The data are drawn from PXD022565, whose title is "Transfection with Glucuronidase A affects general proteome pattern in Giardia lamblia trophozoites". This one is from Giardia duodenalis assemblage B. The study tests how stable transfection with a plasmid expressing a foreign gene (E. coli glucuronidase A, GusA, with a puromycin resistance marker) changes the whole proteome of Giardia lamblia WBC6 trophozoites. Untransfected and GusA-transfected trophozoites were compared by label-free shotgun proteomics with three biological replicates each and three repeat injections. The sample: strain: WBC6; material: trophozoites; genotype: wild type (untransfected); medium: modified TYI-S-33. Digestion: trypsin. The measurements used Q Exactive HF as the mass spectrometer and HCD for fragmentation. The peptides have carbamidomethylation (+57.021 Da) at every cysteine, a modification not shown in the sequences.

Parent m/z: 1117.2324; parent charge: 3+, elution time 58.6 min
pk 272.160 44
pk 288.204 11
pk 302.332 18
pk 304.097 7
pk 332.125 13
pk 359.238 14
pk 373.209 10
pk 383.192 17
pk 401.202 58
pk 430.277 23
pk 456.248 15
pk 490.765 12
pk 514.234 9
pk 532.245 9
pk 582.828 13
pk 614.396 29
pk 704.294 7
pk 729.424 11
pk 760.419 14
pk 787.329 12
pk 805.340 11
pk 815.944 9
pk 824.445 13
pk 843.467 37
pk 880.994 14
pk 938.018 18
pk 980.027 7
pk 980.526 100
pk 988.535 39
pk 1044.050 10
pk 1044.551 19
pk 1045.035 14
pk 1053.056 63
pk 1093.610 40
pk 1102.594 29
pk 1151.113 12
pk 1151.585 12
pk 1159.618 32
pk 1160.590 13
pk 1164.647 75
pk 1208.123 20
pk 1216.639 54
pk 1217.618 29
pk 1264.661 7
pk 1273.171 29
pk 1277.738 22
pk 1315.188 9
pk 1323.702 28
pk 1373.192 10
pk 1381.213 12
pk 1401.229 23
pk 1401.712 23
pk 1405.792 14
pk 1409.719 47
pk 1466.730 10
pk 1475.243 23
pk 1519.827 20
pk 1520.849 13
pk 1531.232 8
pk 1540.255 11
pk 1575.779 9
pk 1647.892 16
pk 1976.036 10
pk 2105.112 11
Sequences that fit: {"SLAEMGDTLNNVETNLQNQIAIHNDAIAALR": "50%", "SLAEMGDTLNNVETNLQNQIAIHNDALAALR": "50%"}
Leucine and isoleucine cannot be told apart here.
Assigned peaks for the first candidate: 272.16 -> b3 | 288.20 -> y2 | 304.10 -> int MGD | 332.13 -> int AEM | 359.24 -> y3 | 373.21 -> a4 | 383.19 -> b4-H2O | 401.20 -> b4 | 430.28 -> y4 | 490.77 -> y9++ | 514.23 -> b5-H2O | 532.25 -> b5 | 582.83 -> y11++ | 614.40 -> y6 | 704.29 -> b7 | 729.42 -> y7 | 760.42 -> y14++ | 787.33 -> b8-H2O | 805.34 -> b8 | 815.94 -> y15-NH3++ | 824.45 -> y15++ | 843.47 -> y8 | 880.99 -> y16++ | 938.02 -> y17++ | 980.03 -> y18-NH3++ | 980.53 -> y9 | 988.54 -> y18++ | 1044.05 -> y19-H2O++ | 1044.55 -> y19-NH3++ | 1053.06 -> y19++ | 1093.61 -> y10 | 1102.59 -> y20++ | 1151.11 -> y21-NH3++ | 1159.62 -> y21++ | 1164.65 -> y11 | 1208.12 -> y22-NH3++ | 1216.64 -> y22++ | 1264.66 -> y23-NH3++ | 1273.17 -> y23++ | 1277.74 -> y12 | 1315.19 -> y24-NH3++ | 1323.70 -> y24++ | 1381.21 -> y25++ | 1401.23 -> y26-NH3++ | 1405.79 -> y13 | 1409.72 -> y26++ | 1466.73 -> y27-NH3++ | 1475.24 -> y27++ | 1519.83 -> y14 | 1531.23 -> y28-NH3++ | 1647.89 -> y15 | 2105.11 -> y19